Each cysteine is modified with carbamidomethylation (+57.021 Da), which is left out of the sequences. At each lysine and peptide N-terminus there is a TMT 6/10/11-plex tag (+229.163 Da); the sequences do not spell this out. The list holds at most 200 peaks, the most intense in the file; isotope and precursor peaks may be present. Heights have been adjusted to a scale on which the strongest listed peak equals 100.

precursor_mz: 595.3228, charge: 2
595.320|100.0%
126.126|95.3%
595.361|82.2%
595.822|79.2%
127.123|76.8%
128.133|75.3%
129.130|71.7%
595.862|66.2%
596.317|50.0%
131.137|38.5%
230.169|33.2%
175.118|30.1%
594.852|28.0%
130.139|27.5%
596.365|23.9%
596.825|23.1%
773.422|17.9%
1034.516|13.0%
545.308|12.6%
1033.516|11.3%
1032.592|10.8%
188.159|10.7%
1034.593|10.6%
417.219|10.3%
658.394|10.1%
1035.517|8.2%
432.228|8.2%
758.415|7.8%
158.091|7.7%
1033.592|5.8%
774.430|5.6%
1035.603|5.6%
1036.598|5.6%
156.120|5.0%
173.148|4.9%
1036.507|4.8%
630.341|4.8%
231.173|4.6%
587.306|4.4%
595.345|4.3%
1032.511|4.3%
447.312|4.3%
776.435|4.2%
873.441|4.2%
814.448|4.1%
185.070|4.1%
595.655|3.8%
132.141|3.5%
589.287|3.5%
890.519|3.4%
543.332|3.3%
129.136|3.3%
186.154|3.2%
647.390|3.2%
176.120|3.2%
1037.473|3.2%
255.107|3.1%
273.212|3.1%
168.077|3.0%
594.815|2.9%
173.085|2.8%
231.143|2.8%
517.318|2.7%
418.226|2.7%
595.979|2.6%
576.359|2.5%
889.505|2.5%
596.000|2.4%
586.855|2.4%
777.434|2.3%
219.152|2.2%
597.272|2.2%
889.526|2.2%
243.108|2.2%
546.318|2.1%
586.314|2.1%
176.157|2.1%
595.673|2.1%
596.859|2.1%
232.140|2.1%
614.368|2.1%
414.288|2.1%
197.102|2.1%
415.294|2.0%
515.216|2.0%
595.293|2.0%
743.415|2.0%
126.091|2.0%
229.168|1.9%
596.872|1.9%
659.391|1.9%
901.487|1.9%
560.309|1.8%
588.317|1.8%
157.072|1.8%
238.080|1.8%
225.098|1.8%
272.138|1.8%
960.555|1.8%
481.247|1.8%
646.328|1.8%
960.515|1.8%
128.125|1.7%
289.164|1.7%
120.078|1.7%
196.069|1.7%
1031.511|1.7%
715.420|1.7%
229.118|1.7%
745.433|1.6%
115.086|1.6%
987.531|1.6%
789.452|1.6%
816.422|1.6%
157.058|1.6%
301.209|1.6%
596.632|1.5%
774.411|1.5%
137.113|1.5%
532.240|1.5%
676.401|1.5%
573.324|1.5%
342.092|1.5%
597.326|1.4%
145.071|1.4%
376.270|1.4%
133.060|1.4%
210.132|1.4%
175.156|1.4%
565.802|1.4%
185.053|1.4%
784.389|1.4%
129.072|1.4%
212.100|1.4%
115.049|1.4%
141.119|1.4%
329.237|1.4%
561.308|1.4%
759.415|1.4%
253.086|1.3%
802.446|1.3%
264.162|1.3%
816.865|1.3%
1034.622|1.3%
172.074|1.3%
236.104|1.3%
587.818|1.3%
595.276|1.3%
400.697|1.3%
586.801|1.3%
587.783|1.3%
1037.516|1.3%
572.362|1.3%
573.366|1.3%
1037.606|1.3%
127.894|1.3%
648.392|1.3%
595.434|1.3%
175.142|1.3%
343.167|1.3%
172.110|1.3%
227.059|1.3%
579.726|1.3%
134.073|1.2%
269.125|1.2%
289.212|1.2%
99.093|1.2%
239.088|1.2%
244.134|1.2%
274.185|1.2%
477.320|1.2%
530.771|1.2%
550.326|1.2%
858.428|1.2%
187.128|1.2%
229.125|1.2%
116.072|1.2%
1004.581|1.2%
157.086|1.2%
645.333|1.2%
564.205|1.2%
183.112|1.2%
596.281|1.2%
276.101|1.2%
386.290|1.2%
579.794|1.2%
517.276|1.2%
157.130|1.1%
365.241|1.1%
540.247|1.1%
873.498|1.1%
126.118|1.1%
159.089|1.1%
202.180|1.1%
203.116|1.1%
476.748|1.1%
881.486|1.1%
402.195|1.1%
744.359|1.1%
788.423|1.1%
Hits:
1. SDILDQNR (prob. 0.99)
Chemical formula: C46[13C]4H85N14[15N]O18 | Calculated monoisotopic mass: 1188.6302 Da | Intensity explained: 48% | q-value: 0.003 | Specificity: one end was not made by the enzyme | Order taken from the database: none
Annotation: reporter 126.118, reporter 126.126, reporter 127.123, reporter 128.125, reporter 128.133, reporter 129.130, reporter 129.136, reporter 130.139, reporter 131.137, reporter iso1 132.141, y1-NH3+ 158.091, y1+ 175.118, y1+ iso1 176.120, cleaved tag 230.169, cleaved tag iso1 231.173, y2-NH3+ 272.138, y2+ 289.164, y3+ 417.219, b2+ 432.228, y4-NH3+ 515.216, a3+ 517.318, y4+ 532.240, b3+ 545.308, p-H2O++ 586.314, p-NH3++ 586.801, p++ 595.320, y5+ 645.333, b4+ 658.394, y6+ 758.415, y6+ iso1 759.415, b5+ 773.422, b5+ iso1 774.430, y7+ 873.441, b6+ 901.487

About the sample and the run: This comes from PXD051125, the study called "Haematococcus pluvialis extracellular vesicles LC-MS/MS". The sample: organism: Haematococcus pluvialis; material: extracellular vesicles from culture medium; treatment: high light (350 µmol/m2/s) and sodium acetate (45 mM) stress; extract: exosome protein extraction kit, tryptic peptides; method: TMT labelling, HPLC fractionation, LC-MS/MS. Proteins were proteolysed with trypsin.